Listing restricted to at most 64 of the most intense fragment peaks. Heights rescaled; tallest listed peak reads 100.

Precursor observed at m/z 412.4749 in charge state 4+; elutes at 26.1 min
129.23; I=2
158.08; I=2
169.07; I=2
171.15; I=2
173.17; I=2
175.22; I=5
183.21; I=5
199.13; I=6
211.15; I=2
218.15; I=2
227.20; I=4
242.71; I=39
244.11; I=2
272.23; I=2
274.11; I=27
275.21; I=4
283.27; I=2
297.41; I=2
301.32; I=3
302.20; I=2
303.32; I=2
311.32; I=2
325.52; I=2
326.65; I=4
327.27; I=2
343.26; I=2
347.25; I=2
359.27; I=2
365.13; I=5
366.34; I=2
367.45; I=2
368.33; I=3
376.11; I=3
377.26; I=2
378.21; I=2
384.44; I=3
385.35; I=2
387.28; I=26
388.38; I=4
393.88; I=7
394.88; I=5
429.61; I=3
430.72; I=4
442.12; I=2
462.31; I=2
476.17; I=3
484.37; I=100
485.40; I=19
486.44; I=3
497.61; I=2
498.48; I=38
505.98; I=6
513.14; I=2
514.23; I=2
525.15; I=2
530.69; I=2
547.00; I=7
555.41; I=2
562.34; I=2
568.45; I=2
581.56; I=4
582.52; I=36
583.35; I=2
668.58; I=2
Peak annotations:
ion	m/z
y1	175.22
b1	218.15
y4++	242.71
y2	274.11
y3	387.28
y3 isotope	388.38
y4	484.37
y4 isotope	485.40
b8++	498.48
y5	555.41
b10++ or b4	582.52
Sequences that fit:
1. [Carbamidomethyl]-C[Carbamidomethyl]KVHNEGLPAPIVR - 25%
2. C[Carbamidomethyl]KVHNE[Carbamidomethyl]GLPAPIVR - 25%
3. C[Carbamidomethyl]KVH[Carbamidomethyl]NEGLPAPIVR - 10%
4. anything else - 40%

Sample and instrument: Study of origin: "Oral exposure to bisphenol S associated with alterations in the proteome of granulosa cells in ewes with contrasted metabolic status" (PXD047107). The sample comes from Ovis aries. Granulosa cells lysed in SDS buffer; 50 µg protein run on SDS-PAGE, cut into 4 strips, in-gel reduced, alkylated, trypsin digested, C18 cleaned; nanoLC (C18, 90 min gradient) on LTQ Orbitrap Velos Pro, positive DDA top-20 CID. Sample conditions: strain: Ile-de-France; material: granulosa cells from preovulatory follicles; fraction: gel band 3. The proteins were cleaved with trypsin. Mass spectrometer used: LTQ Orbitrap Velos. Low-resolution MS/MS; allow 0.5 m/z on fragment masses.